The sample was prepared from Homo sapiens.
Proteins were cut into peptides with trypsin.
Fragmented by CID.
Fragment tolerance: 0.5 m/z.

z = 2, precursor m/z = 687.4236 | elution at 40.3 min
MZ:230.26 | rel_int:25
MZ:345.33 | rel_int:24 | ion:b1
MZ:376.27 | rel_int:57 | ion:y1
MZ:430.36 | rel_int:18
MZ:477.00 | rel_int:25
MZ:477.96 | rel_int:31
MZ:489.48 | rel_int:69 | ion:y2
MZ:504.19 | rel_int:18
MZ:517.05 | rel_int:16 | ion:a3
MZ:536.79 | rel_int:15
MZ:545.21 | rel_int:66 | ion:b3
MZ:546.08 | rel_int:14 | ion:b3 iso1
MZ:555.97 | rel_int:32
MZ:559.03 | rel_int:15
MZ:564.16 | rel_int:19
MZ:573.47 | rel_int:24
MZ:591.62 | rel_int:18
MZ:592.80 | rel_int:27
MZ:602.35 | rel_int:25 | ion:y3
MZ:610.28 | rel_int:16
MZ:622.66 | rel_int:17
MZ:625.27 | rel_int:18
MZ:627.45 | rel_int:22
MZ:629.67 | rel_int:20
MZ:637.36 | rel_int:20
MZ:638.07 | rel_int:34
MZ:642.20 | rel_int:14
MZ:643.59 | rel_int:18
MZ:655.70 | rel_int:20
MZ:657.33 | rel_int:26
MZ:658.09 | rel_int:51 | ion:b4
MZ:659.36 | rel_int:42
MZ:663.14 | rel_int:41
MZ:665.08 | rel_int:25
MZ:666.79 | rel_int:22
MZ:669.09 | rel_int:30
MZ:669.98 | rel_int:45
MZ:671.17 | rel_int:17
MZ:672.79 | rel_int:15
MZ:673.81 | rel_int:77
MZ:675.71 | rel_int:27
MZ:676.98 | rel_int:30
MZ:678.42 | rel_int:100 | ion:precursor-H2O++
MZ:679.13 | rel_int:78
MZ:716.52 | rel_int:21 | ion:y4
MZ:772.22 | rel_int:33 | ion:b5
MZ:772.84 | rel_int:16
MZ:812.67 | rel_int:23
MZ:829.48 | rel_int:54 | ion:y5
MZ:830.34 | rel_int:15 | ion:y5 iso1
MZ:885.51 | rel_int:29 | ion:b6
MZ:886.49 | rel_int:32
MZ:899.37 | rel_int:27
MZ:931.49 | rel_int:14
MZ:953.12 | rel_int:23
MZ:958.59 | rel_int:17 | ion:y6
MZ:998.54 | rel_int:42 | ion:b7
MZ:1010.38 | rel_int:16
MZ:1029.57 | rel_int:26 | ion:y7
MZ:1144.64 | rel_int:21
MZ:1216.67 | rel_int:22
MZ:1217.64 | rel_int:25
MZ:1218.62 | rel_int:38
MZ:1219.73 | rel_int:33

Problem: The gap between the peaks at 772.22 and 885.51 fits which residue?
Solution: Observed 113.29, residue mass 113.08, matched to leucine or isoleucine (L/I).

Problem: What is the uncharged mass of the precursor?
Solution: Applying (m/z − 1.00728) × 2 yields 1372.833 Da.

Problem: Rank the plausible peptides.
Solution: (+229.16)-DAELNILK(+229.16)
Confidence: very strong